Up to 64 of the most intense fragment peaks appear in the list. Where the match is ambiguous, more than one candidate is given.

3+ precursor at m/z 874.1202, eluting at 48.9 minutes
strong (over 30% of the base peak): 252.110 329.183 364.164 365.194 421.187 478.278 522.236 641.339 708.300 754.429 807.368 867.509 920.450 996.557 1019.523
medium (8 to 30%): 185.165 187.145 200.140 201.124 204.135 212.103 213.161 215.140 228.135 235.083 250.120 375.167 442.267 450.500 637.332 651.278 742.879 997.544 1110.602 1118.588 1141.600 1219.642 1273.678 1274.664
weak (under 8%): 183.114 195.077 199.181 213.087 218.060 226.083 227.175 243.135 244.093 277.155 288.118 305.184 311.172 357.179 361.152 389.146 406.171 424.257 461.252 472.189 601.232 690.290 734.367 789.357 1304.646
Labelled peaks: 183.114 is TV-H2O internal, 185.165 is VI-CO internal, 199.181 is IL-CO internal, 201.124 is TV internal, 204.135 is y2, 213.161 is VI internal, 215.140 is IE-CO internal, 218.060 is GC[Carbamidomethyl] internal, 226.083 is EN-H2O internal, 227.175 is IL internal, 235.083 is b2-NH3, 243.135 is IE internal, 244.093 is EN internal, 252.110 is b2, 277.155 is LY internal, 288.118 is GET internal, 311.172 is QTV-H2O internal, 329.183 is QTV internal, 357.179 is IEN internal, 364.164 is y3, 365.194 is b3, 406.171 is NYQ internal, 421.187 is y4, 461.252 is b4-NH3, 478.278 is b4, 522.236 is y5, 637.332 is b10 2+, 641.339 is b5, 651.278 is y6, 690.290 is y7-H2O, 708.300 is y7, 742.879 is b12-H2O 2+, 754.429 is b6, 789.357 is y8-H2O, 807.368 is y8, 867.509 is b7, 920.450 is y9, 996.557 is b8, 1019.523 is y10, 1110.602 is b9, 1118.588 is y11, 1219.642 is y12
Leading candidate: NHILYLIENYQTVVIVGETGC[Carbamidomethyl]GK (confident)
PTMs: carbamidomethylation on C21 | Bonds covered: 20 of 22 | Taxon: Homo sapiens | Order not fixed by the main ion series: N1-H2, G22-K23

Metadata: Sample species: Homo sapiens. Recorded for this sample: strain: Flp-In T-REx HEK293; material: cell lysate; genotype: stable expression of EGFP-CALCOCO1; treatment: bait: EGFP-CALCOCO1; extract: GFP immunoprecipitate. The protease used was trypsin. Fragmentation: HCD; instrument: Q Exactive.